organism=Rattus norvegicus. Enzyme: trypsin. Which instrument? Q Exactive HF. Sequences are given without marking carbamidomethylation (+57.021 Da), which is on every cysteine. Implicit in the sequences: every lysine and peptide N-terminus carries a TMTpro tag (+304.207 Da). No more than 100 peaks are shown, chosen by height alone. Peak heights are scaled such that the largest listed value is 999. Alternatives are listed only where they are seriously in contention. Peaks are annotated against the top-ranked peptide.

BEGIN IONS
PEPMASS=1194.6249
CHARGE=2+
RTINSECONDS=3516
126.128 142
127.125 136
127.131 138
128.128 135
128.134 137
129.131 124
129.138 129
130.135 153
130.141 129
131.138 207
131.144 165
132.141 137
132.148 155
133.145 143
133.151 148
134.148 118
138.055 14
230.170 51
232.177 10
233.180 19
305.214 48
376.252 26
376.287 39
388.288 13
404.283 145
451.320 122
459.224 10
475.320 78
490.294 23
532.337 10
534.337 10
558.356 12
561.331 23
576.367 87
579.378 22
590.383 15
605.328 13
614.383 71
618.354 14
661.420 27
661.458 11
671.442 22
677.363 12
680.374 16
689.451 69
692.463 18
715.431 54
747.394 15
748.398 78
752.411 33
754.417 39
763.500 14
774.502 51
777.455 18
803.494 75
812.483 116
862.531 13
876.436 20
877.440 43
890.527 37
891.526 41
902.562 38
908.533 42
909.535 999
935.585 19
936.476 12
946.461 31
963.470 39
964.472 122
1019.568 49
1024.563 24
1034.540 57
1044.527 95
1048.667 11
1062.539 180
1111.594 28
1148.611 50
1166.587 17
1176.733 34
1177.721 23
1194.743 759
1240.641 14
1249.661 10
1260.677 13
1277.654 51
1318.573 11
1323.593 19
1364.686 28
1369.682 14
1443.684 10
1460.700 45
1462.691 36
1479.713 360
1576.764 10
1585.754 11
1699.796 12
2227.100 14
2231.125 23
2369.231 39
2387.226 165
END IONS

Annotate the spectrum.
126.128 -> tag reporter, 127.125 -> tag reporter, 127.131 -> tag reporter, 128.128 -> tag reporter, 128.134 -> tag reporter, 129.131 -> tag reporter, 129.138 -> tag reporter, 130.135 -> tag reporter, 130.141 -> tag reporter, 131.138 -> tag reporter, 131.144 -> tag reporter, 132.141 -> tag reporter, 132.148 -> tag reporter, 133.145 -> tag reporter, 133.151 -> tag reporter, 134.148 -> tag reporter, 305.214 -> whole tag, 376.287 -> a1, 404.283 -> b1, 451.320 -> y1, 459.224 -> internal-PPTY, 475.320 -> b2, 558.356 -> b3-H2O, 576.367 -> b3, 614.383 -> y2, 661.458 -> a4, 671.442 -> b4-H2O, 689.451 -> b4, 715.431 -> y3, 803.494 -> b5, 812.483 -> y4, 862.531 -> a6, 890.527 -> b6, 891.526 -> y5-H2O, 909.535 -> y5, 1019.568 -> b7, 1024.563 -> y6, 1111.594 -> y7, 1148.611 -> b8, 1240.641 -> y8, 1249.661 -> a9, 1277.654 -> b9, 1364.686 -> b10, 1369.682 -> y9, 1462.691 -> b11-NH3, 1479.713 -> b11, 1576.764 -> b12, 1585.754 -> y11, 1699.796 -> y12

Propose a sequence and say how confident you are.
VATLNSEEESDPPTYK
Confidence: 99%

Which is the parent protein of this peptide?
Vigilin (Hdlbp, Q9Z1A6), residues 26 to 41.

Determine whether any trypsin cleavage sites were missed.
None present.

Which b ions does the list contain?
b1, b2, b3, b4, b5, b6, b7, b8, b9, b10, b11 and b12.

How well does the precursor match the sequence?
Computed m/z 1194.6249, giving 0.0 ppm error.